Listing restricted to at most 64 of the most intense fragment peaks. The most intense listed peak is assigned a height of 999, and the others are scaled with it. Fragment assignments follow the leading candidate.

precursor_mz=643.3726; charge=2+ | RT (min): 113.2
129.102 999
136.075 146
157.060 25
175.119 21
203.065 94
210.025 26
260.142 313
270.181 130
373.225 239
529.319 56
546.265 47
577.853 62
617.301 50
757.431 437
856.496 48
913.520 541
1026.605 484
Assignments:
ion	m/z
y1 +R	175.119
y8	757.431
y9 +V	856.496
y10 +G	913.520
y11 +I	1026.605
y12(2+) +K	577.853
b2 +MK	260.142
b3 +I	373.225
b5 +GV	529.319
internal IGV	270.181
Top hit: MKIGVIGGGQLGR, confident, 99%
Calculated mass: 1284.7336 Da
Precursor mass error: -2.3 ppm
Cleavages seen: 6 of 12
Source protein: N5-carboxyaminoimidazole ribonucleotide synthase (purK, Q88C48)
Residues: 1-13

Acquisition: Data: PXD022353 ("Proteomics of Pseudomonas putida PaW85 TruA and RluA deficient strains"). The sample comes from Pseudomonas putida KT2440. Sample details: strain: PaW85 (KT2440 isogenic); material: whole cells; genotype: rluA deletion; medium: M9 glucose + casamino acids; time: mid-log phase. Digest: trypsin. Instrument | LTQ Orbitrap XL.